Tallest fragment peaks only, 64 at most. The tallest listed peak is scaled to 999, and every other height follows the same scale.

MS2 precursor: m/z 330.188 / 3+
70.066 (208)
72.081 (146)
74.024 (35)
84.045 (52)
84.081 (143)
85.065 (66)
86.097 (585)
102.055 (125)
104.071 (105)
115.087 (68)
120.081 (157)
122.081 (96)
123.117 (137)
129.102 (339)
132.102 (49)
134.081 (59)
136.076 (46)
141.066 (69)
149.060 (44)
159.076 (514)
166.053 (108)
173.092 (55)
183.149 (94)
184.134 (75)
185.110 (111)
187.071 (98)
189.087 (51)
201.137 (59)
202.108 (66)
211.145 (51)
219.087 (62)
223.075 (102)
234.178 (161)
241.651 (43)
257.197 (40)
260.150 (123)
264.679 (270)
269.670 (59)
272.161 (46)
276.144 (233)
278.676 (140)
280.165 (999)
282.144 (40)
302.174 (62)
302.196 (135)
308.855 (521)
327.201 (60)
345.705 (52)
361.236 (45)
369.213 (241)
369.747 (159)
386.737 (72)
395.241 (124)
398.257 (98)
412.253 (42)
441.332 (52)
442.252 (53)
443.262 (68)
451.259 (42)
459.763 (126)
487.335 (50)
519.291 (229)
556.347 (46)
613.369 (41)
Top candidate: GEKKLPIGM[+15.9949]
How sure: 0.99
Modifications: oxidation on M9
Elemental formula: C43H77N11O13S
Calculated mass: 987.5423 Da
Matched intensity: 37%
Cleavages seen: 6 of 8
Protein match: AP-3 complex subunit beta-1 (AP3B1, O00203)
Residues: 920-928
Assigned peaks:
86.097: Imm-L/I
308.855: p-CH4SO^3
159.076: a2
369.213: y4-CH4SO
70.066: Imm-P
84.081: Imm-K-NH3
278.676: b5^2
102.055: Imm-E
166.053: y1
223.075: y2
187.071: b2
443.262: b4
327.201: b6^2
269.670: b5-H2O^2
84.045: Imm-E-H2O
556.347: b5
272.161: y3-CH4SO
412.253: b8^2

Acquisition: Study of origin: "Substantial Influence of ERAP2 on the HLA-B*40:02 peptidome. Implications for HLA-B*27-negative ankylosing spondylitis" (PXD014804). Taxon: Homo sapiens. Sample details: strain: HMy2.C1R transfected with HLA-B*40:02; material: B lymphoblastoid cells; extract: HLA class I-bound peptides (W6/32 immunoaffinity, acid elution). These are peptides measured without any protease digest. Fragment spectra were generated by HCD and measured on Q Exactive.